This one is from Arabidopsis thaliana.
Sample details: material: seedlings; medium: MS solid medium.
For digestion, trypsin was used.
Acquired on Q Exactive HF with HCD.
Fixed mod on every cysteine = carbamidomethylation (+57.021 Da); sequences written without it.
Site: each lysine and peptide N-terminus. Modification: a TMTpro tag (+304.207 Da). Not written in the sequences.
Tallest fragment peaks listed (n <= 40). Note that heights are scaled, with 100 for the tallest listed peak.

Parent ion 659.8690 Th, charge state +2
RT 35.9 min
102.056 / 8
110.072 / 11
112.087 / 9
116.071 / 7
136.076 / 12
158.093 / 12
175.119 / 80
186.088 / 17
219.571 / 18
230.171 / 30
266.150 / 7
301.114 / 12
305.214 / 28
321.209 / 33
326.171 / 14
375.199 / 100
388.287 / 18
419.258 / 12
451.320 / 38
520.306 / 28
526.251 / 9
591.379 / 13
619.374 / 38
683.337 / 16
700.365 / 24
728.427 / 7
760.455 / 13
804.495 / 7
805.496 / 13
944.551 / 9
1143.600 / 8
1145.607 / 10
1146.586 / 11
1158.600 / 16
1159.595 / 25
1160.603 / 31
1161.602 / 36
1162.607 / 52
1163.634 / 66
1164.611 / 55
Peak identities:
175.119  y1
375.199  y3
700.365  y6
419.258  b1
520.306  b2
619.374  b3
158.093  y1-NH3
683.337  y6-NH3
591.379  a3
326.171  int PLD
526.251  int PLDAE
102.056  imm(E)
112.087  imm(R-NH3)
305.214  intact tag
Candidates, best first:
  NTVPLDAER [firm]
PTMs: only the fixed ones | Molecular formula: C50[13C]7H96N14[15N]2O19 | Calculated mass: 1317.7213 Da | Mass error: +1.6 ppm | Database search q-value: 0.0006 | Order taken from the database: P4-D6, A7-E8